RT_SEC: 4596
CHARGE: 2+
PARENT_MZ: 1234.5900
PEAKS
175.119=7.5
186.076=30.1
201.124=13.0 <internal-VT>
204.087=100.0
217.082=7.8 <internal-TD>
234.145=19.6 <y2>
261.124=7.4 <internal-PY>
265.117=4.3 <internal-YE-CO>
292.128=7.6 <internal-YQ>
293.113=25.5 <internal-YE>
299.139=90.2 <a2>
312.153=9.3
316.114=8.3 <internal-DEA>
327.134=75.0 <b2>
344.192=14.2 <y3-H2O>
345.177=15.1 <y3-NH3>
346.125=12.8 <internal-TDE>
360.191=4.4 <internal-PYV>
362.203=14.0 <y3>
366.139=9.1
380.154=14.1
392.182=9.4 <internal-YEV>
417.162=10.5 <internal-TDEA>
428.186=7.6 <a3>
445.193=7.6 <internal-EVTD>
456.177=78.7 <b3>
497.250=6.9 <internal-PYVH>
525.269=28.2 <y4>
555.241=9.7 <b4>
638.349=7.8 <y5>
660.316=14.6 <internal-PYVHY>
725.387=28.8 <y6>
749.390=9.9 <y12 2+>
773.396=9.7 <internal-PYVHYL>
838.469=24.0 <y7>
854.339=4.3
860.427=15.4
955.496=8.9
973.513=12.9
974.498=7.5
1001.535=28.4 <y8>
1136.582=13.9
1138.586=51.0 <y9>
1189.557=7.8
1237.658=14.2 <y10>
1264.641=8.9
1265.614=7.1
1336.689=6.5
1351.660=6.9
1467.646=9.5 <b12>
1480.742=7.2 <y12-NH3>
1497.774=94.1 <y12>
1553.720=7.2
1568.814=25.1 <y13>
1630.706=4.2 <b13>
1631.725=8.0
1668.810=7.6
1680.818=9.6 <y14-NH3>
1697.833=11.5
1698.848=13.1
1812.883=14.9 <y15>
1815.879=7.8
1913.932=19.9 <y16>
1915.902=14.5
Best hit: YYEVTDEAPYVHYLSLYQSK (confidence 99%)
Chemical formula: C116H162N24O36; Monoisotopic mass: 2467.1584 Da; Error: +2.9 ppm; Bond coverage: 15 of 19; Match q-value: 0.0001; Protein match: Coronin (DPMN_178952, A0A9D4EDQ1); Protein positions: 291-310; Observed mass: 2467.165 Da

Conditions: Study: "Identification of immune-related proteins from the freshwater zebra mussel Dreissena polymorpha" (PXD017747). Species: Dreissena polymorpha. The protease used was trypsin. Acquisition instrument: Q Exactive HF.